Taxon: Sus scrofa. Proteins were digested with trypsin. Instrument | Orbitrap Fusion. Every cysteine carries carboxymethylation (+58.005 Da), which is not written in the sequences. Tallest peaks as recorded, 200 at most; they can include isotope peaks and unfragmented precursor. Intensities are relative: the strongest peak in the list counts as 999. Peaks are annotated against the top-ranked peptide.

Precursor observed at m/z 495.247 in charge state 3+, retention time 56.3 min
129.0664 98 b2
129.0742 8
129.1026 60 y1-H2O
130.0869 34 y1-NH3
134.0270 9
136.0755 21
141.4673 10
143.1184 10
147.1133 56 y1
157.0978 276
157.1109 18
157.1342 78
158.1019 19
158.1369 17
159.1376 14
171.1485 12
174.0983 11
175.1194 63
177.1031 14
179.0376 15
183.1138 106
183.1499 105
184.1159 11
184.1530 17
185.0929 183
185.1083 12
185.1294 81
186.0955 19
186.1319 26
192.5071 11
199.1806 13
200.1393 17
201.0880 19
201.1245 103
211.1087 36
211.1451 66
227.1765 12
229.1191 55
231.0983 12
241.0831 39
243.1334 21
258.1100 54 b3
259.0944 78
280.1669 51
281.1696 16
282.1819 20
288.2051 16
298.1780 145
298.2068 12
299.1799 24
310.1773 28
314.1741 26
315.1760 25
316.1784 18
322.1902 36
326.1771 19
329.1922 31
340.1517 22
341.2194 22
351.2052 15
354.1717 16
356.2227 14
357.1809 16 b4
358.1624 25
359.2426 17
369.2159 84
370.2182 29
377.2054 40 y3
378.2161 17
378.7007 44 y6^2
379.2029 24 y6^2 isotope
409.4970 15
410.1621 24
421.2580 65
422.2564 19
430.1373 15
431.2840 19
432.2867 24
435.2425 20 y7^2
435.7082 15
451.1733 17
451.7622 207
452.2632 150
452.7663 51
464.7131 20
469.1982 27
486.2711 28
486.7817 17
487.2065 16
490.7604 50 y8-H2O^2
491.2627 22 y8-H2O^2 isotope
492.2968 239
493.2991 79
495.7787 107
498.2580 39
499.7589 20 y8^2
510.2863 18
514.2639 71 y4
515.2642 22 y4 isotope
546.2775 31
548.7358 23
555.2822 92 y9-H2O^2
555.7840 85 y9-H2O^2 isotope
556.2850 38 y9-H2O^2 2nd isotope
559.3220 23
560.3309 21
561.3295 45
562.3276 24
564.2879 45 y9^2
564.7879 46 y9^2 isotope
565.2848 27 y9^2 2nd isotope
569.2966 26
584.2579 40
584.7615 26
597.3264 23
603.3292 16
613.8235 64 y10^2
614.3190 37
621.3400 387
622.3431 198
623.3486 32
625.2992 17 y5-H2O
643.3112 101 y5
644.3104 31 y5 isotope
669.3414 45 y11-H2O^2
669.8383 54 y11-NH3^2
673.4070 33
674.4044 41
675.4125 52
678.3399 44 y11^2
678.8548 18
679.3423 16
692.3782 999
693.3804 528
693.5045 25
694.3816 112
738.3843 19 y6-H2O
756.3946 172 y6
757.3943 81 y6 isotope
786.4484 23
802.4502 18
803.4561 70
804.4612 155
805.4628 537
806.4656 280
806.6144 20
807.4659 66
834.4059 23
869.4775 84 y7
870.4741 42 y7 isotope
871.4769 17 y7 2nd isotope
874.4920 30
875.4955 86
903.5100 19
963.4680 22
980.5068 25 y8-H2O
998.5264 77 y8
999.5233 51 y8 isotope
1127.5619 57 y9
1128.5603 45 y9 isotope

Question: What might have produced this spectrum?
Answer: GAEVEEILEHTEK
Match probability: 0.99

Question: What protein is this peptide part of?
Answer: A-kinase anchoring protein 12 (AKAP12, A0A8D0YFP4), residues 1226 to 1238; the same sequence is also encoded elsewhere (other genes: 4).

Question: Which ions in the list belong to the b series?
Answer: b2, b3 and b4.

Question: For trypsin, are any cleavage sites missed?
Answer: Missed sites: 0.